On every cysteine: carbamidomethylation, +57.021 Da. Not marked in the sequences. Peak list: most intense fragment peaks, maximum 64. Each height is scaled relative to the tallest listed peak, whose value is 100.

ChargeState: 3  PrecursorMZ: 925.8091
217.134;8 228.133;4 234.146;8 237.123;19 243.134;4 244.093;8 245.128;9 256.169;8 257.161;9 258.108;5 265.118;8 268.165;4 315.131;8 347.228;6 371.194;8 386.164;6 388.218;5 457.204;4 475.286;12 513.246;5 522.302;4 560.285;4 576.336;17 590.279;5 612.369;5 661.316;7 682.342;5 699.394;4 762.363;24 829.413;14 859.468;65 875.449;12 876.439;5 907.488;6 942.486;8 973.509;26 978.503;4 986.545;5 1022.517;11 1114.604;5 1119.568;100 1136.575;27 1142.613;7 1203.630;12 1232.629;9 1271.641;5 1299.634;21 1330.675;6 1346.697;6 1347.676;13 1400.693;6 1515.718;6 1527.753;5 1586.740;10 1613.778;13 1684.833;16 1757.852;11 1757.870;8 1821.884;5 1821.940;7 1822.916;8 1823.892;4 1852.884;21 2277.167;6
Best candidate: LAADQAATLVHASNLYYNPWTGALSK
Estimated confidence: 99%
Mods: none | Elemental formula: C126H191N33O38 | Monoisotopic mass: 2774.4028 Da | Error: +1.0 ppm | Share of listed intensity explained: 41% | Backbone bonds with an ion: 15 of 25 | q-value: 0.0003 | Order not fixed by the main ion series: L1-A3, A6-V10, S13-N14, P19-W20, G22-A23, S25-K26
Ions assigned: 228.133 is internal NL, 234.146 is y2, 244.093 is internal DQ, 256.169 is b3, 258.108 is internal AAD, 315.131 is internal ADQ, 347.228 is y3, 371.194 is b4, 475.286 is y5, 513.246 is internal PWTGA, 560.285 is y10-NH3(2+), 576.336 is y6, 682.342 is b14(2+), 859.468 is y8, 973.509 is y9, 1136.575 is y10, 1232.629 is b13-NH3, 1271.641 is b24(2+), 1299.634 is y11, 1613.778 is y14, 1684.833 is y15, 1821.884 is y16, 2277.167 is y21

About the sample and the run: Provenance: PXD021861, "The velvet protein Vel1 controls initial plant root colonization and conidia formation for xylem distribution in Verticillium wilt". The sample was prepared from Verticillium dahliae JR2. Experimental condition: strain: JR2; material: mycelium; medium: potato dextrose medium; time: 72 h growth; extract: GFP-Trap affinity pull-down. The digestion used trypsin. Recorded on Q Exactive HF. Charge deconvolution was applied to those fragments whose charge was readable.